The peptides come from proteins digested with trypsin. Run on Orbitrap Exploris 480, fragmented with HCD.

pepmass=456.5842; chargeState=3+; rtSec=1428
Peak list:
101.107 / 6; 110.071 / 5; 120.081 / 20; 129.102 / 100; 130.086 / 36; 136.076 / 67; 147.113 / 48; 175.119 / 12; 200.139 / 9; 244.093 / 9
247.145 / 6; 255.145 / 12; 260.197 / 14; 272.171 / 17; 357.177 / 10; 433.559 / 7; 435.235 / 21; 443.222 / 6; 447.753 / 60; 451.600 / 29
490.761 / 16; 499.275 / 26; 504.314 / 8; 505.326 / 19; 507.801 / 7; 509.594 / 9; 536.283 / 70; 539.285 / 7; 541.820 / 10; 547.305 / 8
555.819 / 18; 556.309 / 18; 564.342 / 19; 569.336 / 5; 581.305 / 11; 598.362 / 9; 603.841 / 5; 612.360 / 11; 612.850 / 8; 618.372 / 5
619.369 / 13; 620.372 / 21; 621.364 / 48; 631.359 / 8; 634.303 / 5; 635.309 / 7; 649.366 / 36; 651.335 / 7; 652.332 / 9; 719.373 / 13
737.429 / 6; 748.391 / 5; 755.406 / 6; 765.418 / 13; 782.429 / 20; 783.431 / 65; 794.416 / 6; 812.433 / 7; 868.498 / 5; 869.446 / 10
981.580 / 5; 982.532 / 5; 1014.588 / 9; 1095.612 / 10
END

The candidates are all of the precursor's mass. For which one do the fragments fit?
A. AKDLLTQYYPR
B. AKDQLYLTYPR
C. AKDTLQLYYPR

The peptide is AKDQLYLTYPR (B). Count the b and y ions that match: 4 for A, 10 for B and 4 for C.

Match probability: 0.99
Peak identities:
175.119  y1
272.171  y2
435.235  y3
536.283  y4
649.366  y5
812.433  y6
200.139  b2
443.222  b4
556.309  b5
719.373  b6
255.145  y2-NH3
631.359  y5-H2O
794.416  y6-H2O
539.285  b5-NH3
357.177  int. DQL
101.107  K immonium
136.076  Y immonium